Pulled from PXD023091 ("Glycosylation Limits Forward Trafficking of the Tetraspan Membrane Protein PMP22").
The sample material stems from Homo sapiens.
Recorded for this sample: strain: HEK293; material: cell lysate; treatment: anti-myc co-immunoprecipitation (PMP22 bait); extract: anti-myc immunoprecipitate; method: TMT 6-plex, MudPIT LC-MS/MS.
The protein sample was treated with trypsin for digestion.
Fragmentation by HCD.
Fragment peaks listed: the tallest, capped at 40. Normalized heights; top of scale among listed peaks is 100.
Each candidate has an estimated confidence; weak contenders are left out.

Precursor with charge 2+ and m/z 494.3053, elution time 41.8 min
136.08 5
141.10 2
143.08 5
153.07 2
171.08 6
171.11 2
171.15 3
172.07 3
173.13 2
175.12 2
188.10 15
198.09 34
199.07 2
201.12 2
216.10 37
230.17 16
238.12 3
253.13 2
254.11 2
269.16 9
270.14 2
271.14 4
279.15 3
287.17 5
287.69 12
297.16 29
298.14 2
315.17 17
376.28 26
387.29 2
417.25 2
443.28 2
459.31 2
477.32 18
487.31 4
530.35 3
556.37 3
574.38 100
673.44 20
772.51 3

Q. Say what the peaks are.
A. 376.28 -> y1 +K[+229.1629] | 477.32 -> y2 +T | 574.38 -> y3 +P | 673.44 -> y4 +V | 772.51 -> y5 +V | 216.10 -> b2 +NT | 315.17 -> b3 +V | 459.31 -> y2-H2O | 556.37 -> y3-H2O | 198.09 -> b2-H2O | 199.07 -> b2-NH3 | 297.16 -> b3-H2O | 298.14 -> b3-NH3 | 188.10 -> a2 | 287.17 -> a3 | 173.13 -> internal TV-CO | 201.12 -> internal TV | 230.17 -> tag ion

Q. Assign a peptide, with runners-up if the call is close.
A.
* NTVVPTK[+229.1629] (confidence 99%)

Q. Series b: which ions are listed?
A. b2 and b3.

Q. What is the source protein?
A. Endoplasmic reticulum chaperone BiP (HSPA5, P11021), residues 440 to 446.

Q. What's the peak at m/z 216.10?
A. The signal at m/z 216.10 is annotated b2: the first 2 residues (NT), charge 1+.

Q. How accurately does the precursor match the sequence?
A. Theoretical m/z = 494.3054, thus error = -0.3 ppm.